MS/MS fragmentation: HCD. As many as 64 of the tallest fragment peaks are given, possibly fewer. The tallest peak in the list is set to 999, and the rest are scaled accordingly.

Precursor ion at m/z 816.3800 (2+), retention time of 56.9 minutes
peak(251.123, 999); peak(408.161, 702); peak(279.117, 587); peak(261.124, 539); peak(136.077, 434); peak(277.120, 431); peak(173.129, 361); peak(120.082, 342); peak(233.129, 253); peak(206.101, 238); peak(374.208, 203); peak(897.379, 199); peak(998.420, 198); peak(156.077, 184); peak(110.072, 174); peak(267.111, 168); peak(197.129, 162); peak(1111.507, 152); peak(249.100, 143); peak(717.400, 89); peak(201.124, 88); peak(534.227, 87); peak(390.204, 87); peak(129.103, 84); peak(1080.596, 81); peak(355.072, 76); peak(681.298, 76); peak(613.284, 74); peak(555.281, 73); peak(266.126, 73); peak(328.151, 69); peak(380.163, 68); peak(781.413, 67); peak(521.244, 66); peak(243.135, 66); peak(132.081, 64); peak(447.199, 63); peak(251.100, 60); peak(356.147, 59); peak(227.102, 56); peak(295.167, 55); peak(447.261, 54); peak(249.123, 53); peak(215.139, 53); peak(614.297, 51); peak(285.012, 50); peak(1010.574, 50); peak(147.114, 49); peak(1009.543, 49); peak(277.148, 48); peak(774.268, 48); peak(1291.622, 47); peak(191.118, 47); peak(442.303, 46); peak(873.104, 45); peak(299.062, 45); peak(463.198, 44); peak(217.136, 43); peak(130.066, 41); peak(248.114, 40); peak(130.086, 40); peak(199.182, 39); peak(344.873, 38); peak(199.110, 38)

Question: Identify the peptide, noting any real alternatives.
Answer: MFEILTSEFSYQH [99%]

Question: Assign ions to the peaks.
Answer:
110.072	immonium H
120.082	immonium F
136.077	immonium Y
156.077	y1
197.129	int. LT-H2O
215.139	int. LT
243.135	int. EI
249.123	int. FE-CO
251.123	a2
266.126	y2-H2O
267.111	y2-NH3
277.120	int. FE
279.117	b2
380.163	a3
390.204	int. FEI
408.161	b3
447.199	y3
521.244	b4
534.227	y4
681.298	y5
897.379	y7
998.420	y8
1111.507	y9